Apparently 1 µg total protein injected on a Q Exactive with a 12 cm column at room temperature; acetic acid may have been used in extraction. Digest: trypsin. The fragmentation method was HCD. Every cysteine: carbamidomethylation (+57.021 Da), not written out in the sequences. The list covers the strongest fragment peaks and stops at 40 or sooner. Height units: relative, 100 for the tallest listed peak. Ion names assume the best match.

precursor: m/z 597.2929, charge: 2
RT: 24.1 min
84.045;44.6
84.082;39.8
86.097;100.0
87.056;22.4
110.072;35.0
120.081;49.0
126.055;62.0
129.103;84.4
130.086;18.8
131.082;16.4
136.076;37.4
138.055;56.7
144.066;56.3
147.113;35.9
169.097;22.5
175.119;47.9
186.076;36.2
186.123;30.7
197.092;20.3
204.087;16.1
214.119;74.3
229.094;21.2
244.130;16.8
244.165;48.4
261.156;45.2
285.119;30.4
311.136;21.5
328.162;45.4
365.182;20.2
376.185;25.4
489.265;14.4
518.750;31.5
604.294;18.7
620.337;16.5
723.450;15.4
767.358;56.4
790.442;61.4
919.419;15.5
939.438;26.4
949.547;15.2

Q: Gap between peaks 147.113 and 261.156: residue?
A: Gap 114.043: asparagine (N), residue mass 114.043.

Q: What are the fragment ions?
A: 147.113: y1 +K; 261.156: y2 +N; 376.185: y3 +D; 489.265: y4 +I; 604.294: y5 +D; 767.358: y6 +Y; 214.119: b2 +VN; 328.162: b3 +N; 129.103: y1-H2O; 130.086: y1-NH3; 244.130: y2-NH3; 197.092: b2-NH3; 311.136: b3-NH3; 186.123: a2; 84.082: immonium K-NH3; 86.097: immonium L/I; 87.056: immonium N; 136.076: immonium Y

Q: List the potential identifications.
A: {"VNNVYDIDNK": "99%"}

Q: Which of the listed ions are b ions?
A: b2 and b3.

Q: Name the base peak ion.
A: m/z 86.097 is identified as immonium L/I, representing the immonium ion of leucine or isoleucine.

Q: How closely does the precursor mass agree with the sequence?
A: Error in ppm: -1.0 (calculated m/z 597.2935).

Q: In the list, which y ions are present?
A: y1, y2, y3, y4, y5 and y6.